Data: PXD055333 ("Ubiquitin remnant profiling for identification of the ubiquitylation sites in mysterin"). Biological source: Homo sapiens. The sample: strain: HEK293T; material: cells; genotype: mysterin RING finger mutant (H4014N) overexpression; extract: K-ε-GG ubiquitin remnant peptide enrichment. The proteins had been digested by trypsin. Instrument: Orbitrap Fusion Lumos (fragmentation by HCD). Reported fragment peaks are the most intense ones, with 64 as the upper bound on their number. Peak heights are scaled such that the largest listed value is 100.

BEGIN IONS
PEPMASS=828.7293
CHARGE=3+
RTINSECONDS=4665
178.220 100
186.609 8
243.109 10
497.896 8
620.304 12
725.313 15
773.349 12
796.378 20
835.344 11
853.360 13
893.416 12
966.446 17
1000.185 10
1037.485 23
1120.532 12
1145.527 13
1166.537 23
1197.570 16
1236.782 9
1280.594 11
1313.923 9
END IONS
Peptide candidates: {"IC(+57.02)K(+114.04)DYVPSQLEALQEEYER": "90%"}
PTMs: carbamidomethylation on C2 and a diglycine remnant of ubiquitin on K3 | Molecular formula: C107H166N28O38S | Monoisotopic mass: 2483.1639 Da | Error: +0.9 ppm | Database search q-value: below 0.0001 | Protein match: Intraflagellar transport protein 172 homolog (IFT172, Q9UG01)
Assigned peaks: int. K(+114.04)DYV (620.304); y5 (725.313); y13++ (796.378); y6-H2O (835.344); y6 (853.360); b6 (893.416); y7 (966.446); y8 (1037.485); y9 (1166.537)